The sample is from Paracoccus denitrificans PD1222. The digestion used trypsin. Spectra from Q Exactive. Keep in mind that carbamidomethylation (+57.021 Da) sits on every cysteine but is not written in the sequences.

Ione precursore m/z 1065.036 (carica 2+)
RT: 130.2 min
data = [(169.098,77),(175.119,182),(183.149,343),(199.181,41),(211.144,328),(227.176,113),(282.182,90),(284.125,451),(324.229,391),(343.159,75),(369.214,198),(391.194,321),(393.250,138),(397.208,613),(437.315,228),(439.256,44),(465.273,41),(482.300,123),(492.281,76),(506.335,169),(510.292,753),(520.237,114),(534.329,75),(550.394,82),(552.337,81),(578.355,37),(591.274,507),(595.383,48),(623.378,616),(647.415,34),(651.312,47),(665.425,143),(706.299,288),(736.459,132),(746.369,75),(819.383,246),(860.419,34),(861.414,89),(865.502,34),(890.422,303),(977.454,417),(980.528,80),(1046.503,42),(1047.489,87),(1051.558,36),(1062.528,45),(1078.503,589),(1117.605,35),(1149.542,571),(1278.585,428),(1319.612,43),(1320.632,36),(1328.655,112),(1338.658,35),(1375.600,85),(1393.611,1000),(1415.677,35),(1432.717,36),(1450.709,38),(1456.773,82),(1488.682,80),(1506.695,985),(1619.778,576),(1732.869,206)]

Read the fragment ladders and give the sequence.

With m/z 1065.036 and charge 2+, the precursor has a neutral mass of 2128.057 Da.

y ions in order from the C-terminus, measured from water plus a proton (19.018):
y1 175.119: +156.101 = R
y3 391.194: +216.075 = perhaps D + T, or E + S (order unknown)
y4 520.237: +129.043 = E
y5 591.274: +71.037 = A
y6 706.299: +115.025 = D
y7 819.383: +113.084 = L/I
y8 890.422: +71.039 = A
y9 977.454: +87.032 = S
y10 1078.503: +101.049 = T
y11 1149.542: +71.039 = A
y12 1278.585: +129.043 = E
y13 1393.611: +115.026 = D
y14 1506.695: +113.084 = L/I
y15 1619.778: +113.083 = L/I
y16 1732.869: +113.091 = L/I
Interval from the last y ion to the full peptide (MH+): 396.20 = an open gap

b ions, from the N-terminus, starting at a proton (1.007):
b 284.125: +283.118 = perhaps P + W (order unknown)
b 397.208: +113.083 = L/I
b 510.292: +113.084 = L/I
b 623.378: +113.086 = L/I
b 736.459: +113.081 = L/I
b 980.528: +244.069 = perhaps D + E, or M(+15.99) + P (order unknown)

From these steps alone: [gap 283.118]LLLLDEATSALDAE[gap 216.075]R. Leu and Ile weigh the same, so both are written L.

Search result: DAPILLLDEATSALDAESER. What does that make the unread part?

283.118 Da is DAP, whose residues add up to 283.117.
216.075 Da is SE, whose residues add up to 216.075.
Whole peptide: calculated 2128.054 Da, measured 2128.057.

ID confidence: 0.99
Matched peaks:
1393.611	y13
1506.695	y14
510.292	b5
623.378	b6
397.208	b4
1078.503	y10
1619.778	y15
1149.542	y11
591.274	y5
284.125	b3
1278.585	y12
977.454	y9
324.229	internal PIL
183.149	internal PI-CO
211.144	internal PI
391.194	y3
890.422	y8
706.299	y6
819.383	y7
437.315	internal PILL
1732.869	y16
369.214	a4
175.119	y1
665.425	internal PILLLD
736.459	b7
482.300	a5
520.237	y4
227.176	internal IL
282.182	internal API
1375.600	y13-H2O
550.394	internal PILLL
980.528	b9
1488.682	y14-H2O
169.098	internal AP
492.281	b5-H2O
595.383	a6
199.181	internal IL-CO